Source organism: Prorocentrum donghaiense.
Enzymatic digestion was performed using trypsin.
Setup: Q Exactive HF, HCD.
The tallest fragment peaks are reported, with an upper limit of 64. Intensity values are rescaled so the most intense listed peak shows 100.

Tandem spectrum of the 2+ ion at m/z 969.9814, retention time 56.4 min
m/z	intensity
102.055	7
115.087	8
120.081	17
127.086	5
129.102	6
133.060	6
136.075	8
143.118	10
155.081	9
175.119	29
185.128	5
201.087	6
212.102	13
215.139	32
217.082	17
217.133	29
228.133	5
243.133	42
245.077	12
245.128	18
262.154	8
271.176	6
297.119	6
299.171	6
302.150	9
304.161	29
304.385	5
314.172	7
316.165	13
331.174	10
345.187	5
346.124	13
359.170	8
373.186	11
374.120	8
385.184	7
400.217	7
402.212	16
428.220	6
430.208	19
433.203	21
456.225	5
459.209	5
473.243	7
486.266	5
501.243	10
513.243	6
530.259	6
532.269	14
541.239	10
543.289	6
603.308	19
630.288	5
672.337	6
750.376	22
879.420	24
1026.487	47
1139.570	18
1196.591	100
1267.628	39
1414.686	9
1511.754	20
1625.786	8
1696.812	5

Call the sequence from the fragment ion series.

For precursor m/z 969.9814 and charge 2+: neutral mass 1937.948 Da.

Take water plus a proton (19.018) as the start and read the y series from the C-terminus:
y1 175.119: +156.101 = R
y2 304.161: +129.042 = E
y3 433.203: +129.042 = E
y4 532.269: +99.066 = V
y5 603.308: +71.039 = A
y6 750.376: +147.068 = F
y7 879.420: +129.044 = E
y8 1026.487: +147.067 = F
y9 1139.570: +113.083 = L/I
y10 1196.591: +57.021 = G
y11 1267.628: +71.037 = A
y12 1414.686: +147.058 = F
y13 1511.754: +97.068 = P
y? 1625.786: +114.032 = tentatively N, or G + G
Subtract the last y ion from the whole peptide (MH+): 313.17 = a gap (residues unknown)

The b series goes from the N-terminus, and its starting value is a proton (1.007):
b2 243.133: +242.126 = tentatively E + L/I, or K + N, order unknown
b3 314.172: +71.039 = A
b? 672.337: +358.165 = a gap (residues unknown)

These steps get as far as [242.126 Da]A[114.032 Da]PFAGLFEFAVEER, leaving the gaps open. Leu and Ile weigh the same, so both are written L.

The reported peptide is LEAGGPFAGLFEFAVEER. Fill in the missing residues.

LE weighs 242.127, for the gap of 242.126.
GG weighs 114.043, for the gap of 114.032.
The peptide's calculated mass is 1937.952 Da.

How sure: 0.99
Identified fragments: 175.119 [y1]; 304.161 [y2]; 433.203 [y3]; 532.269 [y4]; 603.308 [y5]; 750.376 [y6]; 879.420 [y7]; 1026.487 [y8]; 1139.570 [y9]; 1196.591 [y10]; 1267.628 [y11]; 1414.686 [y12]; 1511.754 [y13]; 1625.786 [y15]; 243.133 [b2]; 314.172 [b3]; 672.337 [b7]; 215.139 [a2]; 127.086 [int GP-CO]; 155.081 [int GP]; 201.087 [int EA]; 212.102 [int GGP]; 217.133 [int PF-CO]; 245.128 [int PF]; 302.150 [int GPF]; 316.165 [int PFA]; 359.170 [int GGPF]; 373.186 [int GPFA]; 102.055 [E immonium]; 120.081 [F immonium]